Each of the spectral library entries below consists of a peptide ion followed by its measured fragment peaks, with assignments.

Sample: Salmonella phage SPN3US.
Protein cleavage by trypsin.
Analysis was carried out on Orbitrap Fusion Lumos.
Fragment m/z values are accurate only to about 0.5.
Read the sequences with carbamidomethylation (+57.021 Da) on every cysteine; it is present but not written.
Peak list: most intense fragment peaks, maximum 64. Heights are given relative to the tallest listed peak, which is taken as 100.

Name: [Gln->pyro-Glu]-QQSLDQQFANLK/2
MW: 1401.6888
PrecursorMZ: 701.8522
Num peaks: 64
110.1 10
120.1 17 imm F
129.0 47 y1-H2O
130.0 22
136.1 19
147.0 45 y1
171.1 12
173.1 39
175.1 16
183.1 17
185.2 22
186.1 11
199.2 14
200.1 11
201.1 20
211.1 13
212.1 13 a2
213.1 18
217.2 10
222.1 11
227.1 14
229.1 10
235.1 10
240.1 58 b2
244.2 18
260.2 27 y2
299.2 14
309.1 48 b3-H2O
310.1 17
316.1 25
327.1 100 b3
333.1 19
355.2 10
357.1 18
372.2 16
374.2 45 y3
377.2 11
394.2 27
395.2 11
412.2 19 a4
422.1 25 b4-H2O
440.1 23 b4
444.2 11
445.2 57 y4
446.2 10 y4 M+1
537.2 10 b5-H2O
555.2 28 b5
572.2 13
589.3 14
592.3 60 y5
683.3 15 b6
685.4 10
720.3 39 y6
757.3 10
793.3 38 b7-H2O
811.4 13 b7
831.3 31
848.4 34 y7
946.4 16 y8-NH3
956.4 17
958.3 10 b8
963.4 81 y8
964.5 13 y8 M+1
1043.4 27
ID confidence: 99%